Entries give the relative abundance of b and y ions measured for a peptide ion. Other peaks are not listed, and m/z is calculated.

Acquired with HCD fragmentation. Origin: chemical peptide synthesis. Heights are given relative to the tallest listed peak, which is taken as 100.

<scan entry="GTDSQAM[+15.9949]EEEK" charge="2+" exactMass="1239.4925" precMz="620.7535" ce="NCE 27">
<mass_to_charge>147.1128 159.0764 274.1034 276.1554 341.1416 361.1354 405.1980 440.6895 484.2055 489.1940 534.2406 541.7189 560.2311 592.2428 681.2760 707.2665 752.3131 836.3091 880.3717 965.3517 967.4037 1082.4307 1094.3943</mass_to_charge>
<I>12 22 12 13 5 14 10 7 12 10 20 16 5 5 40 2 100 2 30 4 41 41 2</I>
<assignment>"y1" "b2" "b3" "y2" "y5(2+)" "b4" "y3" "y7(2+)" "y8(2+)" "b5" "y4" "y9(2+)" "b6" "y10(2+)" "y5" "b7" "y6" "b8" "y7" "b9" "y8" "y9" "b10"</assignment>
</scan>

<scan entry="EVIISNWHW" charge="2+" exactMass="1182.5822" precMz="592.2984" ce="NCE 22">
<mass_to_charge>205.0972 229.1183 342.1561 342.2024 421.7008 455.2864 478.2429 528.2354 642.2783 729.3104 842.3944 955.4785 979.4996</mass_to_charge>
<I>4 35 6 21 9 6 18 6 16 100 62 51 2</I>
<assignment>"y1" "b2" "y2" "b3" "y6(2+)" "b4" "y7(2+)" "y3" "y4" "y5" "y6" "y7" "b8"</assignment>
</scan>

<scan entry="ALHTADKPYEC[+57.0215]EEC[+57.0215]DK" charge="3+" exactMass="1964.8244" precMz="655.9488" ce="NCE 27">
<mass_to_charge>147.1128 185.1284 322.1874 422.1704 423.2350 551.2130 563.7800 609.2991 615.2261 679.2736 680.2556 736.7870 772.3056 822.8295 840.2863 891.3589 910.3667 969.3288 1132.3922 1229.4449</mass_to_charge>
<I>9 5 45 9 9 5 5 5 27 14 9 9 36 100 14 36 5 9 9 18</I>
<assignment>"y1" "b2" "b3" "y3" "b4" "y4" "b10(2+)" "b6" "y9(2+)" "y10(2+)" "y5" "y11(2+)" "y12(2+)" "y13(2+)" "y6" "y14(2+)" "b15(2+)" "y7" "y8" "y9"</assignment>
</scan>

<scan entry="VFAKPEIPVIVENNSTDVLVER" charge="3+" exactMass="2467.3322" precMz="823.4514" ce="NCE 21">
<mass_to_charge>175.1190 247.1441 304.1616 318.1812 403.2299 441.7578 446.2762 491.2920 516.3140 547.8340 573.7911 597.3683 615.3824 638.3124 661.8896 672.3715 687.8466 718.9110 730.4094 744.3887 775.9325 785.4556 819.4485 831.4570 842.4492 869.9724 918.4891 927.4858 963.5126 977.0200 981.5768 1012.0389 1032.5320 1033.5620 1083.0963 1094.6609 1111.6050 1146.5750 1193.7292 1275.6176 1322.7719 1374.6859 1487.7700</mass_to_charge>
<I>14 10 52 4 40 33 8 42 38 100 12 64 12 23 29 2 23 10 25 16 38 48 27 46 13 2 54 13 3 10 92 3 41 29 9 67 3 57 28 50 13 22 5</I>
<assignment>"y1" "b2" "y2" "b3" "y3" "b8(2+)" "b4" "b9(2+)" "y4" "b10(2+)" "y10(2+)" "b11(2+)" "y5" "y11(2+)" "b12(2+)" "b6" "y12(2+)" "b13(2+)" "y6" "y13(2+)" "b14(2+)" "b7" "b15(2+)" "y7" "y15(2+)" "b16(2+)" "y8" "b17(2+)" "y17(2+)" "b18(2+)" "b9" "y18(2+)" "y9" "b19(2+)" "b20(2+)" "b10" "y20(2+)" "y10" "b11" "y11" "b12" "y12" "y13"</assignment>
</scan>

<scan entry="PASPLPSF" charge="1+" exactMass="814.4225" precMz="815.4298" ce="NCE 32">
<mass_to_charge>169.0972 253.1183 256.1292 350.1711 353.1819 463.2551 466.2660 560.3079 563.3188 647.3399 650.3508</mass_to_charge>
<I>8 6 40 100 16 6 40 16 3 7 2</I>
<assignment>"b2" "y2" "b3" "y3" "b4" "y4" "b5" "y5" "b6" "y6" "b7"</assignment>
</scan>

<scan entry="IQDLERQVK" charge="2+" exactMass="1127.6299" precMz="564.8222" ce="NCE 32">
<mass_to_charge>147.1128 242.1499 246.1812 357.1768 386.7374 442.2352 444.2509 470.2609 491.7694 508.2802 530.3409 599.3035 659.3835 755.4046 772.4676 883.4632 887.4945 982.5316 1015.5531</mass_to_charge>
<I>27 32 6 20 10 11 9 2 2 59 12 2 13 7 26 15 100 17 24</I>
<assignment>"y1" "b2" "y2" "b3" "y6(2+)" "b7(2+)" "y7(2+)" "b4" "b8(2+)" "y8(2+)" "y4" "b5" "y5" "b6" "y6" "b7" "y7" "b8" "y8"</assignment>
</scan>

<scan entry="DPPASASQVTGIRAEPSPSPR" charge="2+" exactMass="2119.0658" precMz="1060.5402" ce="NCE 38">
<mass_to_charge>175.1190 272.1717 381.1768 456.2565 640.3413 840.4210 905.9739 954.5003 1003.0267 1366.7438</mass_to_charge>
<I>1 2 1 2 16 2 1 4 100 2</I>
<assignment>"y1" "y2" "b4" "y4" "y6" "y8" "y18(2+)" "y19(2+)" "y20(2+)" "y13"</assignment>
</scan>

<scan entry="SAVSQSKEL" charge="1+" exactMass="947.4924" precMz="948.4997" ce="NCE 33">
<mass_to_charge>159.0764 258.1448 345.1768 389.2395 473.2354 476.2715 560.2675 604.3301 691.3621 790.4305 817.4050</mass_to_charge>
<I>27 71 65 48 28 57 63 10 50 12 100</I>
<assignment>"b2" "b3" "b4" "y3" "b5" "y4" "b6" "y5" "y6" "y7" "b8"</assignment>
</scan>

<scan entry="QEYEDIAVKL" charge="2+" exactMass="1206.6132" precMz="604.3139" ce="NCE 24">
<mass_to_charge>132.1019 258.1085 260.1969 359.2653 421.1718 430.3024 475.7633 538.7666 543.3865 550.2144 658.4134 665.2413 778.3254 787.4560 849.3625 948.4309 950.5193 1079.5619</mass_to_charge>
<I>8 25 100 19 5 47 21 6 20 2 36 4 3 26 7 8 44 5</I>
<assignment>"y1" "b2" "y2" "y3" "b3" "y4" "y8(2+)" "b9(2+)" "y5" "b4" "y6" "b5" "b6" "y7" "b7" "b8" "y8" "y9"</assignment>
</scan>

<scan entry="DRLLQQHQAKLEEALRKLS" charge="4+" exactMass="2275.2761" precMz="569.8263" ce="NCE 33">
<mass_to_charge>106.0499 110.0706 219.1339 344.2292 408.7505 444.5896 446.2434 473.2718 487.6038 498.3035 508.2949 510.2727 529.8138 545.7913 550.9810 593.8613 609.8387 616.4141 626.3621 629.3799 631.3619 666.3807 686.7238 687.4512 693.4092 724.4185 730.9020 754.4206 761.9387 816.4938 891.4796 945.5364 946.5392</mass_to_charge>
<I>100 100 33 33 33 33 50 33 17 67 50 100 33 67 33 33 67 50 67 83 17 17 50 50 83 50 33 83 67 50 33 33 17</I>
<assignment>"y1" "imm. H" "y2" "y6(2+)" "y7(2+)" "b11(3+)" "b7(2+)" "y8(2+)" "b12(3+)" "b4" "y13(3+)" "b8(2+)" "y9(2+)" "b9(2+)" "y14(3+)" "y10(2+)" "b10(2+)" "y5" "b5" "y11(2+)" "y16(3+)" "b11(2+)" "b17(3+)" "y6" "y12(2+)" "b18(3+)" "b12(2+)" "b6" "y13(2+)" "y7" "b7" "y8" "y16(2+)"</assignment>
</scan>

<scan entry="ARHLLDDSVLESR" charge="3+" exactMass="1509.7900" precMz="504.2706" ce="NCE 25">
<mass_to_charge>175.1190 228.1455 239.6479 252.6425 262.1510 296.1899 302.1767 353.7034 365.2044 391.1936 411.2169 454.7329 478.2885 504.2776 560.8091 591.3726 603.3461 625.3304 690.3781 706.3995 805.4050 821.4265 908.4584 920.4319 1007.5269 1033.5160</mass_to_charge>
<I>1 1 4 4 10 7 2 11 6 16 18 25 11 100 2 4 10 3 9 3 6 4 10 12 7 2</I>
<assignment>"y1" "b2" "b4(2+)" "y4(2+)" "y2" "b5(2+)" "y5(2+)" "b6(2+)" "b3" "y3" "b7(2+)" "b8(2+)" "b4" "y4" "b10(2+)" "b5" "y5" "b11(2+)" "y6" "b6" "y7" "b7" "b8" "y8" "b9" "y9"</assignment>
</scan>

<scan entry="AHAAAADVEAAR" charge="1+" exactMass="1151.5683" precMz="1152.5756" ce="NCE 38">
<mass_to_charge>175.1190 209.1033 246.1561 280.1404 317.1932 351.1775 422.2146 446.2358 493.2518 545.3042 608.2787 660.3311 707.3471 731.3682 802.4053 836.3897 873.4424 907.4268 944.4796 978.4639 1081.5385</mass_to_charge>
<I>45 97 8 100 38 63 51 10 25 90 43 8 18 3 3 15 6 9 4 4 2</I>
<assignment>"y1" "b2" "y2" "b3" "y3" "b4" "b5" "y4" "b6" "y5" "b7" "y6" "b8" "y7" "y8" "b9" "y9" "b10" "y10" "b11" "y11"</assignment>
</scan>